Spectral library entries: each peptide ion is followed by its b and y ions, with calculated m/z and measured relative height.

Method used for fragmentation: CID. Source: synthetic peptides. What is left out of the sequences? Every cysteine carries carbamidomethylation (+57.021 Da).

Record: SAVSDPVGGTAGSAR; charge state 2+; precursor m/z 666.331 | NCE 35
Mz: 1173.586; rel: 2; id: y_13 | Mz: 1086.506; rel: 3; id: b_13 | Mz: 1074.517; rel: 30; id: y_12 | Mz: 987.485; rel: 20; id: y_11 | Mz: 872.458; rel: 100; id: y_10 | Mz: 871.416; rel: 7; id: b_10
Mz: 775.406; rel: 4; id: y_9 | Mz: 770.368; rel: 4; id: b_9 | Mz: 713.346; rel: 7; id: b_8 | Mz: 676.337; rel: 32; id: y_8 | Mz: 656.325; rel: 10; id: b_7 | Mz: 622.815; rel: 7; id: y_14++
Mz: 619.316; rel: 12; id: y_7 | Mz: 587.297; rel: 36; id: y_13++ | Mz: 562.294; rel: 5; id: y_6 | Mz: 557.257; rel: 2; id: b_6 | Mz: 537.762; rel: 12; id: y_12++ | Mz: 494.246; rel: 4; id: y_11++
Mz: 461.247; rel: 14; id: y_5 | Mz: 460.204; rel: 22; id: b_5 | Mz: 436.733; rel: 12; id: y_10++ | Mz: 345.177; rel: 4; id: b_4 | Mz: 258.145; rel: 9; id: b_3 | Mz: 246.156; rel: 2; id: y_2

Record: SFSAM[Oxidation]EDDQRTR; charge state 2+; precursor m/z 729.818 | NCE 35
Mz: 1284.516; rel: 4; id: b_11 | Mz: 1224.527; rel: 1; id: y_10 | Mz: 1183.468; rel: 5; id: b_10 | Mz: 1066.458; rel: 2; id: y_8 | Mz: 919.423; rel: 2; id: y_7 | Mz: 899.309; rel: 45; id: b_8
Mz: 790.380; rel: 11; id: y_6 | Mz: 784.282; rel: 16; id: b_7 | Mz: 686.302; rel: 2; id: y_11++ | Mz: 675.353; rel: 49; id: y_5 | Mz: 669.255; rel: 6; id: b_6 | Mz: 642.762; rel: 2; id: b_11++
Mz: 612.767; rel: 7; id: y_10++ | Mz: 569.251; rel: 4; id: y_9++ | Mz: 560.326; rel: 100; id: y_4 | Mz: 540.212; rel: 3; id: b_5 | Mz: 533.733; rel: 1; id: y_8++ | Mz: 460.215; rel: 3; id: y_7++
Mz: 432.268; rel: 1; id: y_3 | Mz: 395.694; rel: 2; id: y_6++ | Mz: 393.177; rel: 1; id: b_4 | Mz: 322.140; rel: 3; id: b_3 | Mz: 276.167; rel: 4; id: y_2 | Mz: 235.108; rel: 3; id: b_2

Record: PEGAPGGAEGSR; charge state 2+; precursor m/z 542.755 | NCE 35
Mz: 987.449; rel: 3; id: y_11 | Mz: 858.406; rel: 27; id: y_10 | Mz: 801.385; rel: 3; id: y_9 | Mz: 766.337; rel: 1; id: b_9 | Mz: 730.348; rel: 100; id: y_8 | Mz: 633.295; rel: 3; id: y_7
Mz: 576.274; rel: 2; id: y_6 | Mz: 452.214; rel: 1; id: b_5 | Mz: 365.678; rel: 5; id: y_8++ | Mz: 355.161; rel: 29; id: b_4 | Mz: 319.172; rel: 2; id: y_3 | Mz: 284.124; rel: 12; id: b_3
Mz: 227.103; rel: 8; id: b_2

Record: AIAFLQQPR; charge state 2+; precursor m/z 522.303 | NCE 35
Mz: 869.488; rel: 2; id: b_8 | Mz: 859.478; rel: 94; id: y_7 | Mz: 788.441; rel: 68; id: y_6 | Mz: 772.435; rel: 60; id: b_7 | Mz: 644.377; rel: 37; id: b_6 | Mz: 641.373; rel: 78; id: y_5
Mz: 528.289; rel: 58; id: y_4 | Mz: 516.318; rel: 3; id: b_5 | Mz: 486.785; rel: 4; id: y_8++ | Mz: 430.243; rel: 100; id: y_7++ | Mz: 403.234; rel: 58; id: b_4 | Mz: 400.230; rel: 64; id: y_3
Mz: 394.724; rel: 12; id: y_6++ | Mz: 321.190; rel: 5; id: y_5++ | Mz: 272.172; rel: 66; id: y_2 | Mz: 256.166; rel: 28; id: b_3 | Mz: 185.128; rel: 23; id: b_2 | Mz: 175.119; rel: 4; id: y_1